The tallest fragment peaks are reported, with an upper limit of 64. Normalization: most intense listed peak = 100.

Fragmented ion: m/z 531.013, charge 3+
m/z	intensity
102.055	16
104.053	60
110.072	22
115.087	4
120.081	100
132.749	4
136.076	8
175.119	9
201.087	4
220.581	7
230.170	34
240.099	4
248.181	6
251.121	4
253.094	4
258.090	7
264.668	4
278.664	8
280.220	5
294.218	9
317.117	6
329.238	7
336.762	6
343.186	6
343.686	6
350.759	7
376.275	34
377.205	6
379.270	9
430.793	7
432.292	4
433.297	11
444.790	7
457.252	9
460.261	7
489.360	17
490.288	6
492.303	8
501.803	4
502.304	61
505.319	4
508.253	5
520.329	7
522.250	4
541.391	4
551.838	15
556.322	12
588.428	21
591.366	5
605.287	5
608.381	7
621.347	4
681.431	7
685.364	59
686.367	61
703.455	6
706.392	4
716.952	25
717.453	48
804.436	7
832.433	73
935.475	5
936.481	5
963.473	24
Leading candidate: [TMT6plex]-K[TMT6plex]LGMDVIK[TMT6plex] [99%]
Modifications: a TMT 6/10/11-plex tag on the N-terminus, a TMT 6/10/11-plex tag on K1 and a TMT 6/10/11-plex tag on K8; Chemical formula: C64[13C]12H134N13[15N]3O17S; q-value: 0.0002; Residues the ladder does not order: none
Peak identities: 502.304 b5++; 104.053 Imm-M; 376.275 y1+; 230.170 cleaved tag; 588.428 y3+; 489.360 y2+; 551.838 b6++; 294.218 b1++; 379.270 b3++; 350.759 b2++; 608.381 b7++; 444.790 b4++; 703.455 y4+

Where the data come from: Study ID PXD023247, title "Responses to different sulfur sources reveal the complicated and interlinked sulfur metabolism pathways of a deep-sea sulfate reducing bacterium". Organism of origin: Oceanidesulfovibrio marinus. A sulfate-reducing bacterium isolated from deep-sea cold seep sediment was grown in sulfate-reducing medium with different added sulfur sources (sulfate, thiosulfate, sulfite, sulfide) or incubated in situ at a cold seep versus the laboratory, and its proteome was compared by TMT-labelled quantitative proteomics. The runs are high-pH reverse-phase fractions of a pooled TMT-labelled peptide mixture. Sample details: run type: fraction series; strain: CS1; material: cells. The peptides result from digestion with trypsin. Spectra were acquired by HCD fragmentation; the instrument was Q Exactive Plus.